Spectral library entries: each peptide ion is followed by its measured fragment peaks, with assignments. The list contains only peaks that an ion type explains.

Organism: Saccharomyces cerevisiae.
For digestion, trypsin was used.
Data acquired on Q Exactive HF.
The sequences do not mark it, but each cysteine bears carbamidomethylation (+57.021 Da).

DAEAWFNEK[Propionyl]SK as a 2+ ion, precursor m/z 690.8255
102.055	18	immonium E
120.081	22	immonium F
129.102	30	y1-H2O+
130.087	7	y1-NH3+
147.113	10	y1+
159.077	60	a2+
159.092	39	immonium W
173.092	3	AE-CO internal
183.077	2	AE-H2O internal
187.071	77	b2+
201.087	17	AE internal
234.146	10	y2+
258.123	6	AW internal
272.125	3	AEA internal
272.160	3	K[Propionyl]S internal
288.120	5	a3+
296.161	3	EK[Propionyl]-H2O internal
298.104	5	b3-H2O+
314.173	5	EK[Propionyl] internal
316.114	63	b3+
387.150	21	b4+
391.161	6	FNE internal
418.266	31	y3+
428.213	12	NEK[Propionyl] internal
529.296	10	y4-H2O+
547.309	17	y4+
575.285	6	FNEK[Propionyl] internal
644.319	8	y5-NH3+
661.350	49	y5+
808.420	100	y6+
977.474	3	y7-NH3+
994.498	70	y7+
1065.536	38	y8+
1194.577	2	y9+
Estimated confidence: strong, 90%

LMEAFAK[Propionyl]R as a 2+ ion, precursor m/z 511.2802
102.055	1	immonium E
104.054	5	immonium M
120.081	11	immonium F
175.119	15	y1+
201.086	2	EA internal
217.137	42	a2+
233.096	2	ME-CO internal
245.132	13	b2+
256.165	2	AK[Propionyl] internal
261.090	5	ME internal
342.215	5	y2-NH3+
348.153	1	EAF internal
359.242	3	y2+
374.174	2	b3+
413.250	3	y3-NH3+
430.276	14	y3+
577.345	31	y4+
648.384	46	y5+
759.411	11	y6-H2O+
777.426	100	y6+
908.460	16	y7+
Estimated confidence: strong, 90%

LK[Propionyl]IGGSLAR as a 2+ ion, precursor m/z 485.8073
157.133	2	LA-CO internal
175.119	9	y1+
185.128	1	LA internal
270.217	11	a2+
281.186	6	b2-NH3+
298.212	24	b2+
315.166	3	IGGS internal
411.296	1	b3+
446.273	1	y4+
503.291	3	y5+
543.287	2	y6-NH3+
560.315	66	y6+
655.388	2	y7-H2O+
656.370	2	y7-NH3+
673.398	100	y7+
857.520	7	y8+
Estimated confidence: strong, 90%